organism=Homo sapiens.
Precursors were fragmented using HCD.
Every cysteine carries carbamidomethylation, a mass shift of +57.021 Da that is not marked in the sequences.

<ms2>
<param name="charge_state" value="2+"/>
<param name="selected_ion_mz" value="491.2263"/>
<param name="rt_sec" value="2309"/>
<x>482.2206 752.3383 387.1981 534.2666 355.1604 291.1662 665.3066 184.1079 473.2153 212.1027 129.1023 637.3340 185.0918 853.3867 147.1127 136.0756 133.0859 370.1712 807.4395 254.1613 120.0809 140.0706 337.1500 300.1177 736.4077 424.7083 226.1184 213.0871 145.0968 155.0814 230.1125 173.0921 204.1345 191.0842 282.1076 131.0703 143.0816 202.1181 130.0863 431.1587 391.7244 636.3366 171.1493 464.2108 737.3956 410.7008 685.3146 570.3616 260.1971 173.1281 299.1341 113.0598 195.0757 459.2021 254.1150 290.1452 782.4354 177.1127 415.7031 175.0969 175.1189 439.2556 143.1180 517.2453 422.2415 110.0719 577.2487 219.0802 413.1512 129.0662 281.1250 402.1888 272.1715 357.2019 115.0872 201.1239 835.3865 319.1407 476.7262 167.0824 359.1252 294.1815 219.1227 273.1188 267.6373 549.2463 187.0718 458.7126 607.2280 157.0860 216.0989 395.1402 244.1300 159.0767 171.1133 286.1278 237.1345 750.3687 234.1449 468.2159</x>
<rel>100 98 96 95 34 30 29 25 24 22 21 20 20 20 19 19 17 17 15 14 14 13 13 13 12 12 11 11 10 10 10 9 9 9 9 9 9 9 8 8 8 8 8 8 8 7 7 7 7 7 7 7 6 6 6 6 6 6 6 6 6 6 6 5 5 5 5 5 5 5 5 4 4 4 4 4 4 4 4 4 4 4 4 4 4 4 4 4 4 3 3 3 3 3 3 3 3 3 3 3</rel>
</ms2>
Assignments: prec-H2O++ (482.2206) | y6 (752.3383) | y3 (387.1981) | y4 (534.2666) | y5 (665.3066) | b2-H2O (212.1027) | y7 (853.3867) | y3-NH3 (370.1712) | internal PR (254.1613) | imm. F (120.0809) | b3-NH3 (300.1177) | b7++ (424.7083) | b2-NH3 (213.0871) | b2 (230.1125) | internal SM-CO (191.0842) | a2 (202.1181) | b4-NH3 (431.1587) | b3-H2O (299.1341) | y2 (290.1452) | b7-H2O++ (415.7031) | y4-NH3 (517.2453) | b5-H2O (577.2487) | internal SM (219.0802) | y2-NH3 (273.1188) | y4++ (267.6373)
Peptide call: QTSMFPRD [99%]
Calculated mass: 980.4386 Da
Precursor error: -0.5 ppm
Backbone bonds with an ion: 7 of 7
Species: Homo sapiens
Residues whose order the peaks leave open: none